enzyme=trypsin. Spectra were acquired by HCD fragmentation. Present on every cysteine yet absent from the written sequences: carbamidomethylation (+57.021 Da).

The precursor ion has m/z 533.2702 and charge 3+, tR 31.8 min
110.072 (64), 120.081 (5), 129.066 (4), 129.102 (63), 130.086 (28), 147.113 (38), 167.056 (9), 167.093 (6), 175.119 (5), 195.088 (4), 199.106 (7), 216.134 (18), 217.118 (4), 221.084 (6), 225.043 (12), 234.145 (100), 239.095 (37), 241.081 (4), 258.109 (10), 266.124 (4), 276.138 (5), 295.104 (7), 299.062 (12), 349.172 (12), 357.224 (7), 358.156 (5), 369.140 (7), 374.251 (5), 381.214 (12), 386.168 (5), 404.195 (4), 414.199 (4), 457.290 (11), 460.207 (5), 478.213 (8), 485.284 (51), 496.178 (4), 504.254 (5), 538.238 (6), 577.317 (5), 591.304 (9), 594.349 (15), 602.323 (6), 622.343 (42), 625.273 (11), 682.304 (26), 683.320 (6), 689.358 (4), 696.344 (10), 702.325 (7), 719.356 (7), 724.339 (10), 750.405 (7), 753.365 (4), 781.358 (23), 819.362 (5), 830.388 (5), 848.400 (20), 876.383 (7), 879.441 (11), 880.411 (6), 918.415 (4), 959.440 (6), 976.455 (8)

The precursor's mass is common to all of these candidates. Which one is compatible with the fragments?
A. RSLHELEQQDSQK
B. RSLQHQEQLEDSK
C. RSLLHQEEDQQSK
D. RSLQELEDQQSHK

Choose B, RSLQHQEQLEDSK. A count of matched b and y ions gives 2 for A, 14 for B, 3 for C and 3 for D.

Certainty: 0.99
Peak identities: y(1) 147.113, y(2) 234.145, y(3) 349.172, y(4) 478.213, y(5) 591.304, y(6) 719.356, y(7) 848.400, y(8) 976.455, b(3) 357.224, b(4) 485.284, b(5) 622.343, b(6) 750.405, b(7) 879.441, b(8)^2 504.254, y(1)-H2O 129.102, y(1)-NH3 130.086, y(2)-H2O 216.134, y(2)-NH3 217.118, y(4)-H2O 460.207, y(6)-NH3 702.325, y(7)-H2O 830.388, y(8)-NH3 959.440, a(4) 457.290, a(5) 594.349, int(QE) 258.109, int(QH) 266.124, int(QEQ) 386.168, imm(H) 110.072
Probably co-isolated: DRHESVGHGEDFSK/3 at m/z 533.91, with y(3) 381.214, b(4) 538.238, b(5) 625.273, y(6) 682.304, b(6) 724.339, b(7) 781.358, y(7) 819.362, y(8) 876.383, b(8) 918.415